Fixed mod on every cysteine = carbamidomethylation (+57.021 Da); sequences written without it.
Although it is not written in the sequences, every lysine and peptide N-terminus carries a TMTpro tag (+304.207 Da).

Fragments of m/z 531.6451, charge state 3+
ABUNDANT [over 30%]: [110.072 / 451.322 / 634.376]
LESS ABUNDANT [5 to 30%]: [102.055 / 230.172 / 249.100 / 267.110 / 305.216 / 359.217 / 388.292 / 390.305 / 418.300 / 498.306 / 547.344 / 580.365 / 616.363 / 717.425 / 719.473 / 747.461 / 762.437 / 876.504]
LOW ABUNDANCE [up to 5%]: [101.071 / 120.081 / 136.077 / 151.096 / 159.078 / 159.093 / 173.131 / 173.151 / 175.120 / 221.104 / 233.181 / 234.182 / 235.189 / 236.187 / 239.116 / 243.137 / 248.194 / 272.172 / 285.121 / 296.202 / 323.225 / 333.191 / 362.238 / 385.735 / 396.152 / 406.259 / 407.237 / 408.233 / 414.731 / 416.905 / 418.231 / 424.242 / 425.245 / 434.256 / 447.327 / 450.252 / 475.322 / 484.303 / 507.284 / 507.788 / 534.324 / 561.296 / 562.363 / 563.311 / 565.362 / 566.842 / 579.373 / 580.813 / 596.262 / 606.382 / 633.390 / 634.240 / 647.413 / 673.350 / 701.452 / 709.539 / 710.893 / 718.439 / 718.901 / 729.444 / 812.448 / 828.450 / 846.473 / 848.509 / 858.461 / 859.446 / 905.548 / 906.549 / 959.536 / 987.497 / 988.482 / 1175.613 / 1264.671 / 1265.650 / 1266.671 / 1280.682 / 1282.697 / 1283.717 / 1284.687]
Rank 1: IESLEHEK
Posterior probability: 99%
Elemental formula: C58[13C]14H119N13[15N]4O22
Error: +4.3 ppm
Bond coverage: 7 of 7
Source protein: Protein phosphatase 1 regulatory subunit 12A (Ppp1r12a, Q9DBR7)
Protein positions: 334-341
Observed mass: 1591.913 Da
Stretches of unproven order: none
Assigned peaks: {"imm(H)": 110.07, "b3": 634.38, "y1": 451.32, "b1": 418.30, "y2": 580.37, "b5": 876.50, "b2": 547.34, "b4": 747.46, "tag ion": 305.22, "y3": 717.43, "y3^2": 359.22, "imm(E)": 102.06, "internal EH": 267.11, "b3-18": 616.36, "a1": 390.31, "internal EH-18": 249.10, "b4-18": 729.44, "a3": 606.38, "internal EH-28": 239.12, "a5": 848.51, "y4": 846.47, "b6^2+i": 507.79, "y4-18": 828.45, "b6^2": 507.28, "internal EHE": 396.15, "y4-18^2": 414.73, "internal LE": 243.14}

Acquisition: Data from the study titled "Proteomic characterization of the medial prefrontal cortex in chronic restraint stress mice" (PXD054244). This sample is of Mus musculus origin. The proteins underwent trypsin digestion. Data acquired on Orbitrap Fusion Lumos.